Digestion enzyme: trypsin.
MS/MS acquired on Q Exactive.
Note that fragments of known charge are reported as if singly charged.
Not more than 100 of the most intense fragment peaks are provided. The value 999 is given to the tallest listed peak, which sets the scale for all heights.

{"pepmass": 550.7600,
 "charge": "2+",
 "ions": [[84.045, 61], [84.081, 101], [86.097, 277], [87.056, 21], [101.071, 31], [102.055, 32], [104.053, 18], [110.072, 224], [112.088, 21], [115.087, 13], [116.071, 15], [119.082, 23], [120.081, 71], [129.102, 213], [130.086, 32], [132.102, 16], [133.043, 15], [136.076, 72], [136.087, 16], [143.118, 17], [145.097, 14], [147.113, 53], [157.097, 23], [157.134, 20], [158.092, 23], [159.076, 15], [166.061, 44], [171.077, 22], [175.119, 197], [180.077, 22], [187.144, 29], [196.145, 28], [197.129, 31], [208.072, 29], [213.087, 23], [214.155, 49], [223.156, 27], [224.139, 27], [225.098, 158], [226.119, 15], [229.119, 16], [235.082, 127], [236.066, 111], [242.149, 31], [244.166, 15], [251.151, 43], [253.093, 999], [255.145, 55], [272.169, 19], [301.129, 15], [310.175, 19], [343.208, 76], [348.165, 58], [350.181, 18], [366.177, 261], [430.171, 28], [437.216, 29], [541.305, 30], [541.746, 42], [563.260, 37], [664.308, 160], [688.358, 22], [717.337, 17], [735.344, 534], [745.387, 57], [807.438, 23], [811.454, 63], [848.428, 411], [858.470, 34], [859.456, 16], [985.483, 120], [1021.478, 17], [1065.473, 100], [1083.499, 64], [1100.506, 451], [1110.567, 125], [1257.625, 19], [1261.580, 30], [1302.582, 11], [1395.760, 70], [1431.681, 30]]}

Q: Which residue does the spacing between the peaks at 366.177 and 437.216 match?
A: Measured gap 71.039 versus residue mass 71.037: a match to alanine (A).

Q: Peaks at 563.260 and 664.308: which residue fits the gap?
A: Difference 101.048, in line with threonine (T) (residue mass 101.048).

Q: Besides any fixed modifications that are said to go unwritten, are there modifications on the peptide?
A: Yes, carbamidomethylation on C6.

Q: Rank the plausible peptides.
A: DHLATC(+57.02)LDR [99%]

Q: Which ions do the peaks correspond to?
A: y1 (175.12), y4 (563.26), y5 (664.31), y6 (735.34), y7 (848.43), y8 (985.48), b2 (253.09), b3 (366.18), b4 (437.22), y1-NH3 (158.09), y6-H2O (717.34), b2-H2O (235.08), b3-H2O (348.17), a2 (225.10), int HL-CO (223.16), int LD (229.12), int HL (251.15), imm(L/I) (86.10), imm(H) (110.07), imm(R-NH3) (112.09), imm(C(cam)) (133.04)

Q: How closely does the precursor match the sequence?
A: Expected m/z 550.7613; deviation -2.4 ppm.

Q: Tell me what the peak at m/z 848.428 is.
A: For m/z 848.428, the assignment is y7: the last 7 residues (LATCLDR), charge 1+.

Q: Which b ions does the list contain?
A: b2, b3 and b4.

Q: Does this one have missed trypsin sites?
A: None present.